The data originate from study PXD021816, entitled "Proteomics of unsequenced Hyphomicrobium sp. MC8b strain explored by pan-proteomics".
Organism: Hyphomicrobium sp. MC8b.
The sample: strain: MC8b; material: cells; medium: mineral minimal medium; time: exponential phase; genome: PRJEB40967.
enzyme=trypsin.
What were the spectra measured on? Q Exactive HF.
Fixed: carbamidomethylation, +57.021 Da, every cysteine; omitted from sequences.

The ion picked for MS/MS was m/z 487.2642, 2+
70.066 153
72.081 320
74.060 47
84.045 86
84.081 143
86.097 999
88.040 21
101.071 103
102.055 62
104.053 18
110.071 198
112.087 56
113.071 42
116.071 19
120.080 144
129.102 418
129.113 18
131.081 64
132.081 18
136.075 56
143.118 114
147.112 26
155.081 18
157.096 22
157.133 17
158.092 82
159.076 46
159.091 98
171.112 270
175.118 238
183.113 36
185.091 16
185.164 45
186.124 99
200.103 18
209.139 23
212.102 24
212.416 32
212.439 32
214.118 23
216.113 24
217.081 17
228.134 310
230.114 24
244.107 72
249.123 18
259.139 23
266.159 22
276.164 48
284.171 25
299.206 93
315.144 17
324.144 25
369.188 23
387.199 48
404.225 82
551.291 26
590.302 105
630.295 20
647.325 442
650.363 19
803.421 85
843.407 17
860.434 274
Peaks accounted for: y1 (175.12), y2 (276.16), y3 (404.23), y4 (590.30), y5 (647.33), y7 (803.42), y8 (860.43), b2 (171.11), b3 (228.13), y1-NH3 (158.09), y2-NH3 (259.14), y3-NH3 (387.20), y5-NH3 (630.30), y8-NH3 (843.41), a2 (143.12), int(GV-CO) (129.10), int(GV) (157.10), int(QT-H2O) (212.10), int(GGV) (214.12), int(GW-CO) (216.11), int(QT) (230.11), int(GW) (244.11), int(WQ) (315.14), imm V (72.08), imm T (74.06), imm Q-NH3 (84.05), imm L/I (86.10), imm Q (101.07), imm R-NH3 (112.09), imm R (129.11), imm W (159.09)
Rank 1: LGGVGWQTR
ID confidence: 0.99
Chemical formula: C43H68N14O12
Error: -0.3 ppm
Protein: Transcription-repair-coupling factor (mfd, A0A1I7NV52)
Protein positions: 556-564